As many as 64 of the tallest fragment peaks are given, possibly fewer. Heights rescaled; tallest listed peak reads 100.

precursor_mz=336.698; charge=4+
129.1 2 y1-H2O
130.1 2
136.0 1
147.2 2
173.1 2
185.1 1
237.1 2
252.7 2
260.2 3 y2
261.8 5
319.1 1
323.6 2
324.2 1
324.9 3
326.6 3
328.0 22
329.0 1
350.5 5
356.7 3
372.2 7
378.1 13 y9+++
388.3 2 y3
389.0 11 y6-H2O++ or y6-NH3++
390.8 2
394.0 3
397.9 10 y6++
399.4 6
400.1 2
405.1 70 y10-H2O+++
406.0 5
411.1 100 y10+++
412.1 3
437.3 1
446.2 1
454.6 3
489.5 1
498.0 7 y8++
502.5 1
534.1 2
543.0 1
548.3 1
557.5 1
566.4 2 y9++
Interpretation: LVHSLEYNKLK
ID confidence: 99%
Monoisotopic mass: 1342.7609 Da
Matched intensity: 69%
Bond coverage: 6 of 10
Observed mass: 1342.763 Da
Residues the ladder does not order: S4-L5, E6-N8, L10-K11

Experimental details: Material from Magallana gigas was analysed. Proteins were proteolysed with trypsin. How were the ions fragmented? By CID. Fragment tolerance: 0.5 m/z.